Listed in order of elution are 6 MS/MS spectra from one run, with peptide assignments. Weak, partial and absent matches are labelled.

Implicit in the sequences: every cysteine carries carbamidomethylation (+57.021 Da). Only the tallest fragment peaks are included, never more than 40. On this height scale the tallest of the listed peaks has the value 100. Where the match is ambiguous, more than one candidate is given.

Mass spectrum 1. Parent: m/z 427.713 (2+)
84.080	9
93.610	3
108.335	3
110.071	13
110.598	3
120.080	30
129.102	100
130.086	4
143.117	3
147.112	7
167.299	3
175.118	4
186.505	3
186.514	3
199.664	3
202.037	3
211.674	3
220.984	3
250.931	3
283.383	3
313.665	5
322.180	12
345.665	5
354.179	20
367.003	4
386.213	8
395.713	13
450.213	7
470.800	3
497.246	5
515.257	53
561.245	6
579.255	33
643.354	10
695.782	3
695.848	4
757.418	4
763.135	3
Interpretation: unidentified

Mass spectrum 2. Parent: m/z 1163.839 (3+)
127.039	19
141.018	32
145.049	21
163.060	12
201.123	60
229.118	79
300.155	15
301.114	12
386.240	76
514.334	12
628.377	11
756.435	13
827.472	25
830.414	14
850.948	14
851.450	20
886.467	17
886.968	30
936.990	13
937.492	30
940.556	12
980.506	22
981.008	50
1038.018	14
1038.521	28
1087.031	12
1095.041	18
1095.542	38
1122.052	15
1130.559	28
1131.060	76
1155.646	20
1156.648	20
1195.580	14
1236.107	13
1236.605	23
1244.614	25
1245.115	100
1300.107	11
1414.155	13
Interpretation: no confident match

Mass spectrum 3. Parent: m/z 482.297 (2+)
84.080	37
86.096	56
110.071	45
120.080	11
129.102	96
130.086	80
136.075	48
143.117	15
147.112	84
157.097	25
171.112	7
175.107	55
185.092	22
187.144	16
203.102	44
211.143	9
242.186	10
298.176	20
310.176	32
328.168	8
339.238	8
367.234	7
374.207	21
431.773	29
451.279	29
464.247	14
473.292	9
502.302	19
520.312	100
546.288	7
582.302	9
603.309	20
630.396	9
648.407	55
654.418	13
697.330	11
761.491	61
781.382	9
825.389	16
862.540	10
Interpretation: no peptide assigned

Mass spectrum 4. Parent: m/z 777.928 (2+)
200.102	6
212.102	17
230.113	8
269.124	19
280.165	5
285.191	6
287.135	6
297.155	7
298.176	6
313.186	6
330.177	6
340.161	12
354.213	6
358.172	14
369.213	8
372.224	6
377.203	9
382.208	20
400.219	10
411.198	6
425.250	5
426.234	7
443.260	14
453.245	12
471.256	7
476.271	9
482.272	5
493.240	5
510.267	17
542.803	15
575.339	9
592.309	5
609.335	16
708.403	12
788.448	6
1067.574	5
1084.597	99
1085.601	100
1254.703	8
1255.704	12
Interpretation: no reliable match

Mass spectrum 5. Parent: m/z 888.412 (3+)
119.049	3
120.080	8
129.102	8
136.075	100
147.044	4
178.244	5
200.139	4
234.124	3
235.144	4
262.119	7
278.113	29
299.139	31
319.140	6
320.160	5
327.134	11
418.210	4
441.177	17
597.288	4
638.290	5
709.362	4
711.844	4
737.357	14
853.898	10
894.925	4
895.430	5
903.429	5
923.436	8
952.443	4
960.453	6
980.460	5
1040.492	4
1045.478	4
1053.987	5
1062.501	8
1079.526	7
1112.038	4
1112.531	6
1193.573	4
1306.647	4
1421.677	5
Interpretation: ESSLYFLSDLVCHFFIEEANDK
Reliability: tentative
Fragment ions: y9+ 1112.531, b15++ 923.436, y1-H2O+ 129.102, y15-H2O++ 903.429, y16-NH3++ 960.453, imm. F 120.080, imm. Y 136.075

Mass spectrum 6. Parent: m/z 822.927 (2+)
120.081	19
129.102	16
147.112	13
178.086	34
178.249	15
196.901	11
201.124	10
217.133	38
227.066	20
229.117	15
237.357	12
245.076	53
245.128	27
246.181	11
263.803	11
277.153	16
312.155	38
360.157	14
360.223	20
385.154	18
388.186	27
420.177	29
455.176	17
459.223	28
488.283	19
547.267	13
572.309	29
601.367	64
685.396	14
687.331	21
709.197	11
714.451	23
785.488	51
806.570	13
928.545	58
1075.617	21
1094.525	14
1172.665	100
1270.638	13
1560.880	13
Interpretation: no reliable match

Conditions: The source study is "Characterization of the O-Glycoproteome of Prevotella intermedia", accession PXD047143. organism=Prevotella intermedia ATCC 25611 = DSM 20706. The enzyme used for digestion was trypsin. Data acquired on Orbitrap Fusion Lumos.